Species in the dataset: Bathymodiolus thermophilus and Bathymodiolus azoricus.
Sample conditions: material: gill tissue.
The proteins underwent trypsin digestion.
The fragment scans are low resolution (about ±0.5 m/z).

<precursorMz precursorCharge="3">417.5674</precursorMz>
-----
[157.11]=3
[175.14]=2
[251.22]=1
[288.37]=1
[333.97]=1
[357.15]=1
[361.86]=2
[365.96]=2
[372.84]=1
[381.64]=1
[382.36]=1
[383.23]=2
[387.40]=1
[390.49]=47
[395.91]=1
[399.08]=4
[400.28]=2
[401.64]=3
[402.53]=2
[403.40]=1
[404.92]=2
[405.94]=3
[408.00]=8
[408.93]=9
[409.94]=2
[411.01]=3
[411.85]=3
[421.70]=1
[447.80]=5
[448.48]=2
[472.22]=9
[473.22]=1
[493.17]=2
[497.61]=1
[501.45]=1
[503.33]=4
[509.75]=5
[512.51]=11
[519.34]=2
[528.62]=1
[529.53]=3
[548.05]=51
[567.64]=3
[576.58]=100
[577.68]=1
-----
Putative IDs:
- VGAEDIHQLLR, probability 99%
Molecular formula: C54H91N17O17
Bonds covered: 5 of 10
Observed mass: 1249.680 Da
Explained peaks: y6++ = 390.49, y7++ = 447.80, b5 = 472.22, b5 isotope = 473.22, y8-H2O++ = 503.33, y8++ = 512.51, y9++ = 548.05, y10++ = 576.58